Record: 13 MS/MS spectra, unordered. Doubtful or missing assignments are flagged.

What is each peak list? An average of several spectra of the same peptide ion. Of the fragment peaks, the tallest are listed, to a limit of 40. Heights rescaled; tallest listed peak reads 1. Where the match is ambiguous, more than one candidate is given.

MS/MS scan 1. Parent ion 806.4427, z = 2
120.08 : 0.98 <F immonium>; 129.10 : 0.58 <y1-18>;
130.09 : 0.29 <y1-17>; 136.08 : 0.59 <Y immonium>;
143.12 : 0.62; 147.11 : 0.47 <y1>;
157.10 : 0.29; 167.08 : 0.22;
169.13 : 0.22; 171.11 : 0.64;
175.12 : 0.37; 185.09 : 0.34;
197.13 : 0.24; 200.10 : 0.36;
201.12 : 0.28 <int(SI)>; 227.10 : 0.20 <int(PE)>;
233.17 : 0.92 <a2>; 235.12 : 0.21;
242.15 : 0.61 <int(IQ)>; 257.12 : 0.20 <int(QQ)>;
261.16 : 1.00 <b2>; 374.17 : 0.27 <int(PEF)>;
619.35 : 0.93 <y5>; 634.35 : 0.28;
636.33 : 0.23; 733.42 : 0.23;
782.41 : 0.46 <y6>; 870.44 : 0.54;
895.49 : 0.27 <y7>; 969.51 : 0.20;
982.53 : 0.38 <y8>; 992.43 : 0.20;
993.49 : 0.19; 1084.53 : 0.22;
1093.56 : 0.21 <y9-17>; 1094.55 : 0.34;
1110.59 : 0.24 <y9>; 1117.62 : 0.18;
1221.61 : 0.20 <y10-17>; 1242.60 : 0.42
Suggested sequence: IFIQQSIYPEFVK - very strong

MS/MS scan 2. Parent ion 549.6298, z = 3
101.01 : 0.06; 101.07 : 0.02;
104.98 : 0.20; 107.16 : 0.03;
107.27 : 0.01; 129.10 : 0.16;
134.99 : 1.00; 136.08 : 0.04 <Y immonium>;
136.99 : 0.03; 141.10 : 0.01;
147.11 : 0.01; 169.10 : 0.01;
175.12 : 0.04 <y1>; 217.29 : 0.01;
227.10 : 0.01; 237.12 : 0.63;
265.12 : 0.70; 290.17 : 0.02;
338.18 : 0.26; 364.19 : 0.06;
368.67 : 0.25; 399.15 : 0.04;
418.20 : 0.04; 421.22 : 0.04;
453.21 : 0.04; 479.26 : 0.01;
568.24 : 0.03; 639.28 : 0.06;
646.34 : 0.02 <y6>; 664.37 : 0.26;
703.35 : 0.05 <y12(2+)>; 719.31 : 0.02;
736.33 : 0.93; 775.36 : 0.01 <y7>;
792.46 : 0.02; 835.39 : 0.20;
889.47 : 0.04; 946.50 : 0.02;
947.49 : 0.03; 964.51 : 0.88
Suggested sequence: IKPEYKLEAGDEVR - strong

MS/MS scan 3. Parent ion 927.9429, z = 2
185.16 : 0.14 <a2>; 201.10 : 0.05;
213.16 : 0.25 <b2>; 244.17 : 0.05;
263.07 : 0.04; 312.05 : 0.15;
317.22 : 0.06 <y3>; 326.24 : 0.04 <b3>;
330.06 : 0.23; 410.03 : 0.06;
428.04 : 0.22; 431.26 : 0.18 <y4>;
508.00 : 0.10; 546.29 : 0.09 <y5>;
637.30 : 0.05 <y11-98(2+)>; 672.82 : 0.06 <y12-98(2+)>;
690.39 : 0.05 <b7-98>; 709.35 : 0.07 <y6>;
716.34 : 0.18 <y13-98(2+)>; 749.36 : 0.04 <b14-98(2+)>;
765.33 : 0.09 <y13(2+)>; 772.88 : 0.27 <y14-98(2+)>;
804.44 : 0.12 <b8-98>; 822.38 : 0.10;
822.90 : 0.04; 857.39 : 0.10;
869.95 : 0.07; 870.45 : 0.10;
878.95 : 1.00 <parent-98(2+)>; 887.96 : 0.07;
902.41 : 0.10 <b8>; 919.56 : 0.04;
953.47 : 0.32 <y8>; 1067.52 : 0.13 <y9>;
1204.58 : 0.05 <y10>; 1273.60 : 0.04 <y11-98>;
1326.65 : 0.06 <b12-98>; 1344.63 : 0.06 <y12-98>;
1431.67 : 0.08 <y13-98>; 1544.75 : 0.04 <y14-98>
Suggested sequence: IVISAS[Phospho]HNPFYDNGIK - very strong

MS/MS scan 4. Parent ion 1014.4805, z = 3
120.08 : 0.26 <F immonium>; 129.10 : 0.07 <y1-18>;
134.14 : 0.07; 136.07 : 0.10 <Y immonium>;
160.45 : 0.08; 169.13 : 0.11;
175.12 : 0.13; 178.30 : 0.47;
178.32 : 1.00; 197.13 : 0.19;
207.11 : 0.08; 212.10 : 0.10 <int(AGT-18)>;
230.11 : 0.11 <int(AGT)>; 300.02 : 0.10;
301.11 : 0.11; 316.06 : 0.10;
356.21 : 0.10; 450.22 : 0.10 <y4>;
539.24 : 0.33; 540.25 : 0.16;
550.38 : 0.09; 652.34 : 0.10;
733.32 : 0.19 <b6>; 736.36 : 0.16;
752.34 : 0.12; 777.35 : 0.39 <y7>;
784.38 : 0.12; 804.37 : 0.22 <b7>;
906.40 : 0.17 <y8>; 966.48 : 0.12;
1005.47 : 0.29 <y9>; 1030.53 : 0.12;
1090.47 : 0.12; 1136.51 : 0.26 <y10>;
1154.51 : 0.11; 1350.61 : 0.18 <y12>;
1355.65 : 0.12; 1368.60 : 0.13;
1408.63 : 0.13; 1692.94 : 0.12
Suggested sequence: IDYGFHAPTMSFPVAGTLMVEPTESESK - strong

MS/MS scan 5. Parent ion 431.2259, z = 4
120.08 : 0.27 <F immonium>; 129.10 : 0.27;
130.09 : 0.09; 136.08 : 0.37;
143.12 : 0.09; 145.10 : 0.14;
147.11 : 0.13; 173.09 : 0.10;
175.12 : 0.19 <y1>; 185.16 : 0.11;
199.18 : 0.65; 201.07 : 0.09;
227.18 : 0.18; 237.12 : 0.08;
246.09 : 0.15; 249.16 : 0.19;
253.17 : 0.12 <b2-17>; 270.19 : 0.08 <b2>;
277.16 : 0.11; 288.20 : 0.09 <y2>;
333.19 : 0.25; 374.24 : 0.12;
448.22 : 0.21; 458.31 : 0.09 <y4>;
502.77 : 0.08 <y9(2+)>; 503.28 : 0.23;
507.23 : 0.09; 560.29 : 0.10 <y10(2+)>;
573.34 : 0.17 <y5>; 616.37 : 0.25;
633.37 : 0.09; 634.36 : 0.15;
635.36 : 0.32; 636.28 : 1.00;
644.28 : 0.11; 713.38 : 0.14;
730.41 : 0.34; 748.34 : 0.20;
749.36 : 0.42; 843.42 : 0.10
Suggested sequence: IRFEGN[Deamidated]DTSKDAVLR - very strong

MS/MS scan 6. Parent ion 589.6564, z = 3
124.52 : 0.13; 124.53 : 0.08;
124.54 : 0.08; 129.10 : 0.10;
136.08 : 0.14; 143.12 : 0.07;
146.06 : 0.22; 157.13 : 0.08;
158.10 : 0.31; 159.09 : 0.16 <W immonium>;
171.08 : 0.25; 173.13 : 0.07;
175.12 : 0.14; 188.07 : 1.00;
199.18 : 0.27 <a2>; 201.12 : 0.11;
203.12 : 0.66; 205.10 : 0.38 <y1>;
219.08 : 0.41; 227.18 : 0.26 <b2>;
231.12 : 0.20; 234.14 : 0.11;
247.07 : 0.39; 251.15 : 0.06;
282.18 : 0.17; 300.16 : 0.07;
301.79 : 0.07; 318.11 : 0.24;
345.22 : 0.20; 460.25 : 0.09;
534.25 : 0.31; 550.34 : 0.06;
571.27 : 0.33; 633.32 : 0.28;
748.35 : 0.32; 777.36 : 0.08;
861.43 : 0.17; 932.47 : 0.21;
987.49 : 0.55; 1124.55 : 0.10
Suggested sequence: ILLAQRPAQSDQAGLW - weak

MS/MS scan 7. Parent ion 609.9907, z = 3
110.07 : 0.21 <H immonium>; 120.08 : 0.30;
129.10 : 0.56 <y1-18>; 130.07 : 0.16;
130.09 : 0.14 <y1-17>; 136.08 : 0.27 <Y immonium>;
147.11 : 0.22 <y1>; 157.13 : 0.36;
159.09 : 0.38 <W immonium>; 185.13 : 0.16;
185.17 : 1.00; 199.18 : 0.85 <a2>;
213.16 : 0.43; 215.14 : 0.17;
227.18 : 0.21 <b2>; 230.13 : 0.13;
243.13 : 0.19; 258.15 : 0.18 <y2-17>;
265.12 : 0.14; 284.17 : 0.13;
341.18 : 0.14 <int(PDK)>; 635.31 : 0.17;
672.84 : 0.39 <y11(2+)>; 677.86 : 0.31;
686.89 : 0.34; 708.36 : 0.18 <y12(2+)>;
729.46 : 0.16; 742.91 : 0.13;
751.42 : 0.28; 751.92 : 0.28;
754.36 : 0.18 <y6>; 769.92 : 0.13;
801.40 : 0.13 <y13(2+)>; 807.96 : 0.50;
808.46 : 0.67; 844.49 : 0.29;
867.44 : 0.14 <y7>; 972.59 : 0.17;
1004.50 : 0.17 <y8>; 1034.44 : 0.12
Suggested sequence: IIWAPDKHLGC[Carbamidomethyl]YVQK - very strong

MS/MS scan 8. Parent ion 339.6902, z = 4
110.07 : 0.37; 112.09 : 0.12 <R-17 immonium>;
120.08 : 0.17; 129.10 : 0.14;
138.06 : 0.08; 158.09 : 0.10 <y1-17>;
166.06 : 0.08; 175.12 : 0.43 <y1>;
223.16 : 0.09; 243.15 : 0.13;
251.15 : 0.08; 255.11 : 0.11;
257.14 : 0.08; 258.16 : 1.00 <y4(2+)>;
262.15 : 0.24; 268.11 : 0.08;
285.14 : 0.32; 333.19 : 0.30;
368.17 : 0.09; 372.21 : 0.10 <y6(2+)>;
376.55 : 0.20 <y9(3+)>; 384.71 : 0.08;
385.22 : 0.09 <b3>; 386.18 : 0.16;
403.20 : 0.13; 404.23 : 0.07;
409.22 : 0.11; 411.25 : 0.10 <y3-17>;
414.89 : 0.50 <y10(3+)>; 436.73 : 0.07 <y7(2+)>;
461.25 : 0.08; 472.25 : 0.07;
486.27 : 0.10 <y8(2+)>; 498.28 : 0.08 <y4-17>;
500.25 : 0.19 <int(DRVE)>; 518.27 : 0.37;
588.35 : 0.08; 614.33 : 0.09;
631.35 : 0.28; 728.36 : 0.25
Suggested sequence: IDRVEIDSPRR - very strong

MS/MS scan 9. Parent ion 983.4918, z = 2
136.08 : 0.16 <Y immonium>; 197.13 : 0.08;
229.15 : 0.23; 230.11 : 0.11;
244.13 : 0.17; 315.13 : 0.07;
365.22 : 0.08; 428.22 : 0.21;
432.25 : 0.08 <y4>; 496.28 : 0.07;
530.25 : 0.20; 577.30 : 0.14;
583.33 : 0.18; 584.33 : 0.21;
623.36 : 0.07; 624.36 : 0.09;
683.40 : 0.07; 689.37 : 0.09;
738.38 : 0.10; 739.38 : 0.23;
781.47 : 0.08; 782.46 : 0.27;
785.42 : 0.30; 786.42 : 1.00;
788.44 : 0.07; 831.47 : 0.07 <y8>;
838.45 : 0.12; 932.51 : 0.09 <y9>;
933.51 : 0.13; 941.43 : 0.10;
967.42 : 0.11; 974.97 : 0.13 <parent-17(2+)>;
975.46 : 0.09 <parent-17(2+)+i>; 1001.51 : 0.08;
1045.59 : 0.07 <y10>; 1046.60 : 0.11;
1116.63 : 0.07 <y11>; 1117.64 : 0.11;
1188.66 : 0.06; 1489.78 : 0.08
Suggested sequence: KADYGDEAALTSALQGVEK - strong

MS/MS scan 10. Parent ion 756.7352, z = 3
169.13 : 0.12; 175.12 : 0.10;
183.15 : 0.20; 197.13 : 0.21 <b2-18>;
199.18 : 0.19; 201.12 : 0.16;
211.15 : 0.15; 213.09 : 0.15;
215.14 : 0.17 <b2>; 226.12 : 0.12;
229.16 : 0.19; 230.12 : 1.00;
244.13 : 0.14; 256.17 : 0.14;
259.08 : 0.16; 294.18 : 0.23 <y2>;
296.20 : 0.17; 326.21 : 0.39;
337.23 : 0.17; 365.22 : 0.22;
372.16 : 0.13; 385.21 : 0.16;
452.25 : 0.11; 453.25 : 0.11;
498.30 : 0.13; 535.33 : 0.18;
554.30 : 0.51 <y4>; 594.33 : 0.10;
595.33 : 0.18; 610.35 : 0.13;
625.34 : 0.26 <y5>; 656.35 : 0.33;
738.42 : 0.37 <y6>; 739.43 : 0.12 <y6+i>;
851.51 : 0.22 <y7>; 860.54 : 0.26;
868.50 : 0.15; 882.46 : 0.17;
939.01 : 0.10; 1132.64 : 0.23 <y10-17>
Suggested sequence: ITDAYAQN[Deamidated]AGIANLLLAPYFK - weak or ITDAYAQNAGIAN[Deamidated]LLLAPYFK - very weak

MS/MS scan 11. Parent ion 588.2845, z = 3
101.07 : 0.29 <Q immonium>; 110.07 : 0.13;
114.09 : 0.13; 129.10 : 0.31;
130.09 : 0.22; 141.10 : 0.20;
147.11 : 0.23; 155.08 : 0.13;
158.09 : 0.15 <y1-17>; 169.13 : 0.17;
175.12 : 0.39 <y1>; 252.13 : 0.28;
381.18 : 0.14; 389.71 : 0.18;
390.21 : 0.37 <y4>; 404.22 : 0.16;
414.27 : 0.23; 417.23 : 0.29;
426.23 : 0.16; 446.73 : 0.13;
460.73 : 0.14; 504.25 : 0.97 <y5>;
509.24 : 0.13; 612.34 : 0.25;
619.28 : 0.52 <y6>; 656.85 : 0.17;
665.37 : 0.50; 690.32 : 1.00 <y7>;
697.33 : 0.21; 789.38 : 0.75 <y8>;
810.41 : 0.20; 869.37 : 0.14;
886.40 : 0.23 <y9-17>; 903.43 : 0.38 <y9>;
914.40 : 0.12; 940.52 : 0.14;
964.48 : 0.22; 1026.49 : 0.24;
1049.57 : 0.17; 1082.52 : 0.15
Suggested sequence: IQEQTM[Oxidation]LNVADNSGAR - strong

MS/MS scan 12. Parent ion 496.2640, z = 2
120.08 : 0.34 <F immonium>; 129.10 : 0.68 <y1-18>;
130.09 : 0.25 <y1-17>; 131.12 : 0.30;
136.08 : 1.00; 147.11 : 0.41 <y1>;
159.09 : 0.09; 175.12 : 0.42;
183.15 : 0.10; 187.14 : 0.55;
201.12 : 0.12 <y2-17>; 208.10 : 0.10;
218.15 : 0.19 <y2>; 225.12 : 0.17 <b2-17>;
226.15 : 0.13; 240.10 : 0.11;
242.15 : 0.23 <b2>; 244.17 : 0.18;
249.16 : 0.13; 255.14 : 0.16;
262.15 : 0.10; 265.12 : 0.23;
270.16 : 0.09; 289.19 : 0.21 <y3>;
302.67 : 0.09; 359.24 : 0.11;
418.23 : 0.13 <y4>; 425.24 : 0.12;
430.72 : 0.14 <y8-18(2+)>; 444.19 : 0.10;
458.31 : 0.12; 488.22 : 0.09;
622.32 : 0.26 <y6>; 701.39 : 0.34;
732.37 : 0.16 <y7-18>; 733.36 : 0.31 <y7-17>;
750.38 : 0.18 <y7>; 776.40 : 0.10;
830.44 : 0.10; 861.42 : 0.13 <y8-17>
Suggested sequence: IQQGFEAAK - very strong

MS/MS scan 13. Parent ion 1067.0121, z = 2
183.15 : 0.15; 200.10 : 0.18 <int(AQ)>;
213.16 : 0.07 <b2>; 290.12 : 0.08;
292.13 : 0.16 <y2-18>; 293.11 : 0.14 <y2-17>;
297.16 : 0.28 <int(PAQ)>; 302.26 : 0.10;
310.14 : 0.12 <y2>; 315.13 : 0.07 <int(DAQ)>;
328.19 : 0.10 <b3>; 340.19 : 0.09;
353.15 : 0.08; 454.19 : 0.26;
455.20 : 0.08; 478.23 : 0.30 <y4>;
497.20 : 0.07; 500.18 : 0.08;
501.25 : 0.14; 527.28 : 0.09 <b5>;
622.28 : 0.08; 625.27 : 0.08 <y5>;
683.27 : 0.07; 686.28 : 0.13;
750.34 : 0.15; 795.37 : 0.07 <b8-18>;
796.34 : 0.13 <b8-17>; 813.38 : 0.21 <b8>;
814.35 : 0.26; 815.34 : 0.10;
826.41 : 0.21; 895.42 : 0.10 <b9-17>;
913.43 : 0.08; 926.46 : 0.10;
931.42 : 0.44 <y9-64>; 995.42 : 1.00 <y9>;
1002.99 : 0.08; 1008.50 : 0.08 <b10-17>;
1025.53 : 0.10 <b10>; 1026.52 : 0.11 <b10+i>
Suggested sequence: IVDAQGNDVLIPGTDM[Oxidation]PAQY - strong

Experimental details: The biological source of the sample is Escherichia coli. Fragmentation was carried out by HCD.